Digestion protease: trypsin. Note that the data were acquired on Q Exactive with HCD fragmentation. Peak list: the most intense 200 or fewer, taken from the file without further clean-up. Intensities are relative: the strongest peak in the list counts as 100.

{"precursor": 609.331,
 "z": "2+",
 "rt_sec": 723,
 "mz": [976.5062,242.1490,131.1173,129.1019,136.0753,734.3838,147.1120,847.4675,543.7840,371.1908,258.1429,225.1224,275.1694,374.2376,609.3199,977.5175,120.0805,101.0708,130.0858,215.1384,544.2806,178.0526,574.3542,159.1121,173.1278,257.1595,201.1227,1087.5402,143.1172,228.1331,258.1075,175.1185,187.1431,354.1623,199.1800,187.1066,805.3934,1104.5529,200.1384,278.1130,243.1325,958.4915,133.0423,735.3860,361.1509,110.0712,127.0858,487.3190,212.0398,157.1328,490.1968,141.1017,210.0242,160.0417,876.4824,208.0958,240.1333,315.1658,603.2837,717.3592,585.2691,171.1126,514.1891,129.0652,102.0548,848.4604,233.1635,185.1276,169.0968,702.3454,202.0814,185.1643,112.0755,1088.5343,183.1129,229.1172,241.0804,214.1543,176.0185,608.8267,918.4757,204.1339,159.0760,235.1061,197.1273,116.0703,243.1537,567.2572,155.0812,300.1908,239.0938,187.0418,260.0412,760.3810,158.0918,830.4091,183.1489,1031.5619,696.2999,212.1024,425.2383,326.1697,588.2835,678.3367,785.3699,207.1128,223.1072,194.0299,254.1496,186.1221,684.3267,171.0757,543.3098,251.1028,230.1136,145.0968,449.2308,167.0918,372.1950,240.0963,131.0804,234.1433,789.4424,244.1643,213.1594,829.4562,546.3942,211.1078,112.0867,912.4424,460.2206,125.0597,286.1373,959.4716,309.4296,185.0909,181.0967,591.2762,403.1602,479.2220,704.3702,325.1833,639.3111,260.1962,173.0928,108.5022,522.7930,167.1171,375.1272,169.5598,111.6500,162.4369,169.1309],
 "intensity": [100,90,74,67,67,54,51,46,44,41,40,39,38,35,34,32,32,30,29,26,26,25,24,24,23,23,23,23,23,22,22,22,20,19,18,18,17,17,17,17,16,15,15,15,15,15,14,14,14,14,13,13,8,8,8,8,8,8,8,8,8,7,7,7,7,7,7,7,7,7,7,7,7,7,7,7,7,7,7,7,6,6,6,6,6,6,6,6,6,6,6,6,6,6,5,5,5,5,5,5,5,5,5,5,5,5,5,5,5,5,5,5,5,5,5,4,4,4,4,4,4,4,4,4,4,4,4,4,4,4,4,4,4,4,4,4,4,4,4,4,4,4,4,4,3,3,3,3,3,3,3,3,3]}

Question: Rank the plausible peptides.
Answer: IQELC(cam)SLVQK, high

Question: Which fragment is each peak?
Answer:
101.07 → imm. Q
102.05 → imm. E
129.10 → y1-H2O
130.09 → y1-NH3
133.04 → imm. C(cam)
147.11 → y1
173.13 → internal-SL-CO
183.11 → internal-SL-H2O
185.16 → internal-LV-CO
200.14 → internal-VQ-CO
201.12 → internal-SL
213.16 → internal-LV
214.15 → a2
215.14 → internal-EL-CO
225.12 → b2-NH3
228.13 → internal-VQ
230.11 → internal-QE-CO
240.10 → internal-QE-H2O
242.15 → b2
243.13 → internal-EL
243.15 → b2 isotope
257.16 → y2-H2O
258.11 → internal-QE
258.14 → y2-NH3
275.17 → y2
300.19 → internal-SLV
354.16 → b3-NH3
361.15 → internal-LC(cam)S
371.19 → b3
372.20 → b3 isotope
374.24 → y3
403.16 → internal-ELC(cam)
460.22 → internal-C(cam)SLV
487.32 → y4
490.20 → internal-ELC(cam)S
543.78 → y9-H2O++
544.28 → y9-H2O++ isotope
574.35 → y5
717.36 → y6-NH3
734.38 → y6
735.39 → y6 isotope
829.46 → y7-H2O
847.47 → y7
958.49 → y8-H2O
976.51 → y8
977.52 → y8 isotope
1087.54 → y9-NH3
1088.53 → y9-NH3 isotope

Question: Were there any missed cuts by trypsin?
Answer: There are none.

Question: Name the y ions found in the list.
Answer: y1, y2, y3, y4, y5, y6, y7 and y8.